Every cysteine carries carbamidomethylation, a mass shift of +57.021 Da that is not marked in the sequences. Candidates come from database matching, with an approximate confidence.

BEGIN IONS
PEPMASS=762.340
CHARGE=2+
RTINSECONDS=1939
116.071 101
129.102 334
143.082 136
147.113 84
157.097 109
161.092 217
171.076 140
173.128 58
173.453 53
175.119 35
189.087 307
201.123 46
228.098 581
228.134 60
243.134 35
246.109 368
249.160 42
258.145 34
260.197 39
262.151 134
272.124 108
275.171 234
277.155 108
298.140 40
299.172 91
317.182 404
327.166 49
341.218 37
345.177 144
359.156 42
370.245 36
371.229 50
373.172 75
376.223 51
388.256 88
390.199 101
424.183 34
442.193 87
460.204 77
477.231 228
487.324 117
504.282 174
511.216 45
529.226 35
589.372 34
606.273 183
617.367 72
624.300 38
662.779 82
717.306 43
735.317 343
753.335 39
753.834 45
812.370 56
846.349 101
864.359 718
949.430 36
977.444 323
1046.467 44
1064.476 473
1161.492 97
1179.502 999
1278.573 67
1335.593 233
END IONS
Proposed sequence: STGVDSLEEESDGAK 99%
Chemical formula: C60H98N16O30
Matched intensity: 80%
Bond coverage: 12 of 14
Protein match: Hydroxyethylthiazole kinase (thiM, A0AA86AMY8)
Organism: Sulfurospirillum multivorans
Observed mass: 1522.665 Da
Peak annotations:
129.10,y1-18
147.11,y1
157.10,internal GV
161.09,a2
171.08,b2-18
189.09,b2
201.12,y2-17
228.10,b3-18
243.13,internal LE
246.11,b3
258.15,y3-17
272.12,internal GVD
275.17,y3
317.18,a4
327.17,b4-18
345.18,b4
359.16,y7-18^2
373.17,y4-17
390.20,y4
442.19,b5-18
460.20,b5
477.23,y5
529.23,b6-18
606.27,y6
717.31,y7-18
735.32,y7
753.34,precursor-18^2
753.83,precursor-18^2 M+1
846.35,y8-18
864.36,y8
977.44,y9
1046.47,y10-18
1064.48,y10
1161.49,y11-18
1179.50,y11
1278.57,y12
1335.59,y13

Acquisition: The study covers Sulfurospirillum multivorans and Sulfurospirillum cavolei NBRC 109482. Sample conditions: material: cells; extract: crude extract, short SDS gel cleanup. Digestion was done with trypsin. These are HCD spectra acquired on Orbitrap Fusion.